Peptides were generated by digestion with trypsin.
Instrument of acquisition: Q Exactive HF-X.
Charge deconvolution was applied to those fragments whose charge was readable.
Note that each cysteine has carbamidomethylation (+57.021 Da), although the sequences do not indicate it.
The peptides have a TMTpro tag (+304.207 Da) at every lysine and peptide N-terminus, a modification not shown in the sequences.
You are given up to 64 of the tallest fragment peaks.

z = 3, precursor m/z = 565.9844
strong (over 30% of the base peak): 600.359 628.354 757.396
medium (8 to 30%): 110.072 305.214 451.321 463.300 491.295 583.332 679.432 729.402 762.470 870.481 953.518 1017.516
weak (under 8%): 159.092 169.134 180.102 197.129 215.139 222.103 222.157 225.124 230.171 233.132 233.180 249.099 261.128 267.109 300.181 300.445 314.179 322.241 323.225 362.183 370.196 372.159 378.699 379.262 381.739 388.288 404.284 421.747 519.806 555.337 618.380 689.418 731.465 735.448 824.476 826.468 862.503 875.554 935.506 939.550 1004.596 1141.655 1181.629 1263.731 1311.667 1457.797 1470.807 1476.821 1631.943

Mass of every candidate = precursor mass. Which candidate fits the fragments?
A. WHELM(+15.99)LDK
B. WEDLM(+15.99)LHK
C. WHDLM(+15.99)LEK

Answer: A
A count of matched b and y ions gives 9 for A, 2 for B and 3 for C.

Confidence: almost certain
Fragment assignments:
110.07 imm H
159.09 imm W
233.13 internal LM(+15.99)-CO
249.10 internal HE-H2O
261.13 internal LM(+15.99)
267.11 internal HE
305.21 cleaved tag
370.20 b3-H2O²⁺
451.32 y1
463.30 a1
491.30 b1
600.36 a2
628.35 b2
679.43 y3
729.40 a3
757.40 b3
762.47 y4-CH4SO
826.47 y4
870.48 b4
875.55 y5-CH4SO
939.55 y5
953.52 b5-CH4SO
1004.60 y6-CH4SO
1017.52 b5
1141.66 y7-CH4SO
1181.63 b7-CH4SO